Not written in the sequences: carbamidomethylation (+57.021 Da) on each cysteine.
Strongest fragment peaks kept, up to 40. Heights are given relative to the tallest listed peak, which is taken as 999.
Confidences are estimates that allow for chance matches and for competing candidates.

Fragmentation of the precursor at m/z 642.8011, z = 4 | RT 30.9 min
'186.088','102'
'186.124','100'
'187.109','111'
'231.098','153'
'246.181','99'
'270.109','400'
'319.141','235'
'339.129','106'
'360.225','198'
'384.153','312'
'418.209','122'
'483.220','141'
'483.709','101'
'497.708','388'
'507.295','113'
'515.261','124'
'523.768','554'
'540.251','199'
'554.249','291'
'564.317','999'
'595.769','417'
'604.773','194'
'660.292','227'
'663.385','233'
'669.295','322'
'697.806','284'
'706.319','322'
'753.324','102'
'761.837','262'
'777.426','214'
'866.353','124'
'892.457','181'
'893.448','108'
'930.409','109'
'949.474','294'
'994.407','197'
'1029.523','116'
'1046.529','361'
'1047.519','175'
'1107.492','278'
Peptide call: SVEM[Oxidation]HHEQLTEGQPGDNVGFNVK
Posterior probability: 0.99
Modified residues: oxidation on M4
Monoisotopic mass: 2567.1711 Da
Share of listed intensity explained: 86%
Order not fixed by the main ion series: S1-V2, E3-E7, V22-K23
What each peak is: y2 = 246.181; y3 = 360.225; y4 = 507.295; y5 = 564.317; y6 = 663.385; y7 = 777.426; y8 = 892.457; y9 = 949.474; y10 = 1046.529; y10++ = 523.768; b2 = 187.109; b7 = 866.353; b8 = 994.407; b8++ = 497.708; b9 = 1107.492; b9++ = 554.249; b10++ = 604.773; b11++ = 669.295; b12++ = 697.806; b13++ = 761.837; b8-CH4SO = 930.409; b10-H2O++ = 595.769; b11-H2O++ = 660.292; b13-NH3++ = 753.324; internal-GQ = 186.088; internal-TE = 231.098; internal-PGD = 270.109; internal-GFN = 319.141; internal-PGDN = 384.153; internal-NVGF = 418.209; internal-PGDNV = 483.220

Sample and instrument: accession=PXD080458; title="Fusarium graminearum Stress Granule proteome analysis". Taxonomy: Fusarium graminearum. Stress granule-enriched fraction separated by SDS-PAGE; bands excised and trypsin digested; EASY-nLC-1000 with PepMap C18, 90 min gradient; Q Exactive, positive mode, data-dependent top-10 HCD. Experimental condition: extract: stress granule-enriched fraction. Protease for the digest: trypsin. Measured on Q Exactive.